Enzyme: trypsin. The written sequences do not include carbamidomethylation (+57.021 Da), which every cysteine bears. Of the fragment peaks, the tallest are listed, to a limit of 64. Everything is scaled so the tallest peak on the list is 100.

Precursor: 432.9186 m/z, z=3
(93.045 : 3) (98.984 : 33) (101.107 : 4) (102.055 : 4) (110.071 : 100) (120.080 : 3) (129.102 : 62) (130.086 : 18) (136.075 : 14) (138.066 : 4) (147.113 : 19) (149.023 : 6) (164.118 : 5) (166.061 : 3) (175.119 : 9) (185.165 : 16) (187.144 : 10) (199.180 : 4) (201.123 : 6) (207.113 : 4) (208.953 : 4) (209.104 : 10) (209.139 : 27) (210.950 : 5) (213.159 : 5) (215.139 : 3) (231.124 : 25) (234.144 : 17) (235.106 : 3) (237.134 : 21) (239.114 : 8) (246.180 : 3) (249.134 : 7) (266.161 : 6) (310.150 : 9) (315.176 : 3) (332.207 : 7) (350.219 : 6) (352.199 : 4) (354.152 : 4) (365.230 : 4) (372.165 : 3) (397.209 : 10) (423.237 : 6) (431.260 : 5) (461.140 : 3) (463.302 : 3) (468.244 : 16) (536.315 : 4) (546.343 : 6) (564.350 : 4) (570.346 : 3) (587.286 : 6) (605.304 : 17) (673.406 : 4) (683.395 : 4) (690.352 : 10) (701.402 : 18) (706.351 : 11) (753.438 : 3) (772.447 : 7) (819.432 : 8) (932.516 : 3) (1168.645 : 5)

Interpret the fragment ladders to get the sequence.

Precursor m/z 432.9186, charge 3+, neutral mass 1295.734 Da.

The y ions, taken from the C-terminus, build up from water plus a proton (19.018):
y1 147.113: +128.095 = K
y2 234.144: +87.031 = S
y3 397.209: +163.065 = Y
y4 468.244: +71.035 = A
y5 605.304: +137.060 = H
y6 706.351: +101.047 = T
y7 819.432: +113.081 = L/I
y8 932.516: +113.084 = L/I
y10 1168.645: +236.129 = a gap, perhaps H + V
Spacing between the final y ion and MH+: 128.10 = K

b series (read from the N-terminus; start 1.007, a proton):
b2 266.161: +265.154 = a gap, perhaps H + K
b3 365.230: +99.069 = V

The complement of y 1168.645 lies 137.06 from b 266.161: H

Result: KHVIITHAYSK, 1295.735 Da (calculated). The masses do not tell L from I, so that choice is not read from the ladders.

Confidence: 99%
Annotated peaks: 101.107: a1 | 110.071: imm H | 129.102: y1-H2O | 130.086: y1-NH3 | 136.075: imm Y | 147.113: y1 | 234.144: y2 | 249.134: b2-NH3 | 266.161: b2 | 310.150: THA internal | 350.219: HVI internal | 352.199: ITH internal | 365.230: b3 | 372.165: HAY internal | 397.209: y3 | 423.237: ITHA internal | 463.302: HVII internal | 468.244: y4 | 605.304: y5 | 706.351: y6 | 819.432: y7 | 932.516: y8 | 1168.645: y10